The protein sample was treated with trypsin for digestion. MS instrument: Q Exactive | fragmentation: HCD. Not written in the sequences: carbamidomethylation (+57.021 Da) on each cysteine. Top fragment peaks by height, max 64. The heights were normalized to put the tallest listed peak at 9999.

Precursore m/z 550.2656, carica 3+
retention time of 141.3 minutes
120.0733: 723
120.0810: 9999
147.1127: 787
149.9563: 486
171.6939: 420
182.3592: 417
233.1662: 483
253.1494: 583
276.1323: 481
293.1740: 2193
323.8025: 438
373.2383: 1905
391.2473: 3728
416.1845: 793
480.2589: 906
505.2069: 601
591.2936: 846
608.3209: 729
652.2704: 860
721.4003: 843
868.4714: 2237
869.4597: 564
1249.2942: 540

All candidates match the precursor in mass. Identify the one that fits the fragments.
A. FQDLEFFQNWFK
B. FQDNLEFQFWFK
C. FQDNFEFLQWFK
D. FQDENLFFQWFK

Result: C, FQDNFEFLQWFK. Matched b and y fragment ions: 3 for A, 4 for B, 8 for C and 4 for D.

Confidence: 0.99
Marked peaks: Imm-F (120.0810); y1 (147.1127); b2 (276.1323); y3 (480.2589); b4 (505.2069); y4-NH3 (591.2936); y4 (608.3209); b5 (652.2704); y5 (721.4003); y6 (868.4714)